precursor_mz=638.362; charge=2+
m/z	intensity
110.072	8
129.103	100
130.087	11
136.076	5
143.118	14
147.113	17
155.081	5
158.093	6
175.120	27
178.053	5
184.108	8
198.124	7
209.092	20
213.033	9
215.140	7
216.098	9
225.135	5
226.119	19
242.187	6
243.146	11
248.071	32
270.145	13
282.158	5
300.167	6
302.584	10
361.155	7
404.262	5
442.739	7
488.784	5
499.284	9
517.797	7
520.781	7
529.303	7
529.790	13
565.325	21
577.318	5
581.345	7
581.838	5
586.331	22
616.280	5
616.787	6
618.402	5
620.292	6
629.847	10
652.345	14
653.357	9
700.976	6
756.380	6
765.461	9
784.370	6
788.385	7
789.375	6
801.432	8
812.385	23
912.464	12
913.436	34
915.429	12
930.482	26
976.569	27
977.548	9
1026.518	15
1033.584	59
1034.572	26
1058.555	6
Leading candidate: NKGPNFTITKR (99%)
Mods: none
Calculated mass: 1274.7095 Da
Intensity explained: 24%
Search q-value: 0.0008
Source protein: Histone H2A.V (GEV33_007391, A0A8J6HIE2)
Location: 1130-1140
Protein's organism: Tenebrio molitor
Observed mass: 1274.709 Da
Fragment annotation:
110.072	8	?
129.103	100	?
130.087	11	?
136.076	5	?
143.118	14	?
147.113	17	?
155.081	5	?
158.093	6	y1-NH3
175.120	27	y1
178.053	5	?
184.108	8	?
198.124	7	?
209.092	20	?
213.033	9	?
215.140	7	?
216.098	9	?
225.135	5	b2-H2O
226.119	19	b2-NH3
242.187	6	?
243.146	11	b2
248.071	32	?
270.145	13	?
282.158	5	b3-H2O
300.167	6	b3
302.584	10	?
361.155	7	?
404.262	5	y3
442.739	7	?
488.784	5	y8 2+
499.284	9	?
517.797	7	?
520.781	7	?
529.303	7	?
529.790	13	?
565.325	21	?
577.318	5	?
581.345	7	y10 2+
581.838	5	?
586.331	22	?
616.280	5	?
616.787	6	?
618.402	5	y5
620.292	6	?
629.847	10	p-NH3 2+
652.345	14	?
653.357	9	?
700.976	6	?
756.380	6	?
765.461	9	y6
784.370	6	?
788.385	7	?
789.375	6	?
801.432	8	?
812.385	23	?
912.464	12	?
913.436	34	?
915.429	12	?
930.482	26	?
976.569	27	y8
977.548	9	?
1026.518	15	?
1033.584	59	y9
1034.572	26	?
1058.555	6	?

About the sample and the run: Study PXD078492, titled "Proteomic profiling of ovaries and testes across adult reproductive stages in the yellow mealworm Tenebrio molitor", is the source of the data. The sample under study is from Tenebrio molitor. Recorded for this sample: material: ovary; time: 1 days post-eclosion. Digestion enzyme: trypsin. Recorded with HCD fragmentation (instrument: Q Exactive HF).